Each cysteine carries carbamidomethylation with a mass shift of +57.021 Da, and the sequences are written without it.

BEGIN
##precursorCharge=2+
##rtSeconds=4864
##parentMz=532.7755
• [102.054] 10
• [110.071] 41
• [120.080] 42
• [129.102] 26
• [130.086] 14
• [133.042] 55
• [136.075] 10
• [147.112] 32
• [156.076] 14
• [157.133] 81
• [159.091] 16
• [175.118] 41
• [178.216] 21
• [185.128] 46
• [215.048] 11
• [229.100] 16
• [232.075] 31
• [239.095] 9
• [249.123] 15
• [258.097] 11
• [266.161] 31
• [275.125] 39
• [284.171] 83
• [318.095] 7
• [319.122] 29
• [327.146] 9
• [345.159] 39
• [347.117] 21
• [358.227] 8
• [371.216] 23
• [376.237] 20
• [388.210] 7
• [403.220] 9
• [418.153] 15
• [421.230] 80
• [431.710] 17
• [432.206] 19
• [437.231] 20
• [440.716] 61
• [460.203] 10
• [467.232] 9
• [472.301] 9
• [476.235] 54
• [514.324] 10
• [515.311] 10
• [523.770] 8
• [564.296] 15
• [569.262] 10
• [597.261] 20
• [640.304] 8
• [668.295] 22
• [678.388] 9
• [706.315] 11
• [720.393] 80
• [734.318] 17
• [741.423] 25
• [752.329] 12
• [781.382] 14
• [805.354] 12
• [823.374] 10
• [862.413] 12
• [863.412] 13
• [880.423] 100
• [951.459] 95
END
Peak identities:
* 147.11 = y_1 +K
* 284.17 = y_2 +H
* 421.23 = y_3 +H
* 720.39 = y_5 +WI
* 880.42 = y_6 +C
* 440.72 = y_6++
* 951.46 = y_7 +A
* 476.24 = y_7++
* 185.13 = b_2 +IA
* 345.16 = b_3 +C
* 781.38 = b_6 +WIH
* 129.10 = y_1-H2O
* 130.09 = y_1-NH3
* 266.16 = y_2-H2O
* 403.22 = y_3-H2O
* 432.21 = y_6-NH3++
* 327.15 = b_3-H2O
* 157.13 = a_2
* 523.77 = precursor-H2O++
* 232.08 = internal-AC
* 275.13 = internal-HH
* 319.12 = internal-CW-CO
* 347.12 = internal-CW
* 388.21 = internal-IHH
* 418.15 = internal-ACW
* 437.23 = internal-WIH
* 460.20 = internal-CWI
* 597.26 = internal-CWIH
* 110.07 = immonium H
* 133.04 = immonium C(cam)
* 159.09 = immonium W
Putative peptide: IACWIHHK
Match probability: 99%
PTMs: only the fixed ones
Molecular formula: C49H73N15O10S
Monoisotopic mass: 1063.5386 Da
Error: -2.0 ppm
Explained intensity: 71%
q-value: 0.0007
Observed mass: 1063.536 Da
Termini: one end was not made by the enzyme

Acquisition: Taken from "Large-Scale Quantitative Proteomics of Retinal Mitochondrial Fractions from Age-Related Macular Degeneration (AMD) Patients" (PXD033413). Material from Homo sapiens was analysed. Recorded for this sample: material: retinal pigment epithelium, organelle-enriched fraction; clinical group: early AMD (Minnesota Grading System stage 2). The enzyme used for digestion was trypsin. Acquired on Orbitrap Fusion Lumos.